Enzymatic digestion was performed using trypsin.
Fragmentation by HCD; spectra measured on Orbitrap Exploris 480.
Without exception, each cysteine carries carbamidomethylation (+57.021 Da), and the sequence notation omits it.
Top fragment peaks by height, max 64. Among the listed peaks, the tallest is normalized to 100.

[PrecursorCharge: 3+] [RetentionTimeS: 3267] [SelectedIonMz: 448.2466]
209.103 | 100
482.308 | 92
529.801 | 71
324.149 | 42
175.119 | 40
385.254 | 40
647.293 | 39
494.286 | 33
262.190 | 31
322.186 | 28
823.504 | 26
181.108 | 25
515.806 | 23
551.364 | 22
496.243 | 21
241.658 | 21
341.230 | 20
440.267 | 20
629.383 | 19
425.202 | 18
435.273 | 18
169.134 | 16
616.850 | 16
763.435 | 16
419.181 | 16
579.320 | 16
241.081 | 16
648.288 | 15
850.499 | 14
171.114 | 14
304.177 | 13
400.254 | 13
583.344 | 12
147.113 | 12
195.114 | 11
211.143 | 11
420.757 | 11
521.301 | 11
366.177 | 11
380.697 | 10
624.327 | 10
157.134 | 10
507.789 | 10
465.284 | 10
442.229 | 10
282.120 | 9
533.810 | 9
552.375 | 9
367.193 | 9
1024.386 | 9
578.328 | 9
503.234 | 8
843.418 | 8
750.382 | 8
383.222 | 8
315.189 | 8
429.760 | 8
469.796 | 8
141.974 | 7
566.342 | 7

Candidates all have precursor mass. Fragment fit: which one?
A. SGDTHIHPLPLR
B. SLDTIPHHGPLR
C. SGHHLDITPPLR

(C)
Count of matched b and y ions: 2 for A, 2 for B and 9 for C.

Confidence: 99%
Fragment ions:
| m/z | ion |
|---|---|
| 175.12 | y1 |
| 241.66 | y4^2 |
| 282.12 | b3 |
| 324.15 | b6^2 |
| 366.18 | int HLD |
| 380.70 | b7^2 |
| 385.25 | y3 |
| 419.18 | b4 |
| 465.28 | y4-17 |
| 482.31 | y4 |
| 503.23 | int HHLD |
| 647.29 | b6 |
| 843.42 | b8-18 |